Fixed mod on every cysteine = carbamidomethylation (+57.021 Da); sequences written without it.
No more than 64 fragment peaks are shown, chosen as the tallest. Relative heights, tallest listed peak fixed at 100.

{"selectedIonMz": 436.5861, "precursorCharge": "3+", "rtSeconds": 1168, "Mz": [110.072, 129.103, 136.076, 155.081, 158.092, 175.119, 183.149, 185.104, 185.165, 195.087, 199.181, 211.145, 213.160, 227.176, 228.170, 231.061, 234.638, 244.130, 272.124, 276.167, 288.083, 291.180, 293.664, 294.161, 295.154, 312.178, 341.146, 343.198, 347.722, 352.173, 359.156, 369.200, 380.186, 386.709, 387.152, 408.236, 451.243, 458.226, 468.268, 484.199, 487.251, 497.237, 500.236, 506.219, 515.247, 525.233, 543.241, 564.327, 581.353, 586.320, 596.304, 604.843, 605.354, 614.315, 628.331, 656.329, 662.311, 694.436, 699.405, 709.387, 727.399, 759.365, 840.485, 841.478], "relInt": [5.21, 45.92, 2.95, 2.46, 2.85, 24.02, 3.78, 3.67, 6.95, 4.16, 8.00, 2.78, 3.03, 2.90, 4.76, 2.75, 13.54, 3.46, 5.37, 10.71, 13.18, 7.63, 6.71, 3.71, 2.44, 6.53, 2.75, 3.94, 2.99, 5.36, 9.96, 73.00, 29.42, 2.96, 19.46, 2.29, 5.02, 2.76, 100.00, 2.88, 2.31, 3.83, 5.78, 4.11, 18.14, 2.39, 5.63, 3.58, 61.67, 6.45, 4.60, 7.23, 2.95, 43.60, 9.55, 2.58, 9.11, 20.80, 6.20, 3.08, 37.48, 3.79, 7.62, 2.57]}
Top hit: VKDDGVIIVGHR [99%]
PTMs: none
Chemical formula: C57H98N18O17
Species: Photorhabdus laumondii
Observed mass: 1306.736 Da
Assigned peaks: 110.072 [H immonium], 158.092 [y1-NH3], 175.119 [y1], 185.104 [y3^2+], 185.165 [internal-VI-CO], 195.087 [internal-GH], 199.181 [internal-II-CO], 211.145 [b2-NH3], 213.160 [internal-VI], 227.176 [internal-II], 228.170 [b2], 231.061 [internal-DD], 234.638 [y4^2+], 244.130 [internal-KD], 272.124 [internal-DGV], 288.083 [internal-DDG], 291.180 [y5^2+], 294.161 [internal-VGH], 295.154 [y2-NH3], 312.178 [y2], 343.198 [b3], 347.722 [y6^2+], 352.173 [y3-NH3], 359.156 [internal-KDD], 369.200 [y3], 387.152 [internal-DDGV], 451.243 [y4-NH3], 458.226 [b4], 468.268 [y4], 487.251 [a5], 497.237 [b5-H2O], 515.247 [b5], 564.327 [y5-NH3], 581.353 [y5], 586.320 [a6], 596.304 [b6-H2O], 604.843 [y11^2+], 605.354 [y11^2+ iso1], 614.315 [b6], 694.436 [y6], 699.405 [a7], 709.387 [b7-H2O], 727.399 [b7], 840.485 [b8], 841.478 [b8 iso1]

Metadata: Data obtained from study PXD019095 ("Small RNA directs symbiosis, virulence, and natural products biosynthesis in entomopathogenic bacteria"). organism=Photorhabdus laumondii. Digestion enzyme: trypsin. Instrument used: Q Exactive.